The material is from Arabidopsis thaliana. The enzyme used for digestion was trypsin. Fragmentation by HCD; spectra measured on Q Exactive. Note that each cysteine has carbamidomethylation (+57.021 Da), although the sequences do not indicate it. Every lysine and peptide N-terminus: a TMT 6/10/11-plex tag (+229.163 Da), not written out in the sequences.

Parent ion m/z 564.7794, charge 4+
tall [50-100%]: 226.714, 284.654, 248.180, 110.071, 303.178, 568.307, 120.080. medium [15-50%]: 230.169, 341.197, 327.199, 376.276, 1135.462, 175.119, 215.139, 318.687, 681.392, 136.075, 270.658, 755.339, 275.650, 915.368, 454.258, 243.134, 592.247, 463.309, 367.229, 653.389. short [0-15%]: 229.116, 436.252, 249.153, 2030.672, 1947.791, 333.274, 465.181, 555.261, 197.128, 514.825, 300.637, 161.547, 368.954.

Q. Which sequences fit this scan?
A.
1) HSNIVELVGYCAEHDQR, 0.99

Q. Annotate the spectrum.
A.
  110.071 immonium H
  136.075 immonium Y
  175.119 y1
  215.139 int. EL-28
  229.116 int. VE
  230.169 whole tag
  243.134 int. EL
  275.650 b3-18(2+)
  284.654 b3(2+)
  303.178 y2
  327.199 int. NIV
  341.197 b4(2+)
  367.229 b1
  436.252 b2-18
  454.258 b2
  555.261 y4
  568.307 b3
  653.389 a4
  681.392 b4
  755.339 y6
  915.368 y7
  1135.462 y9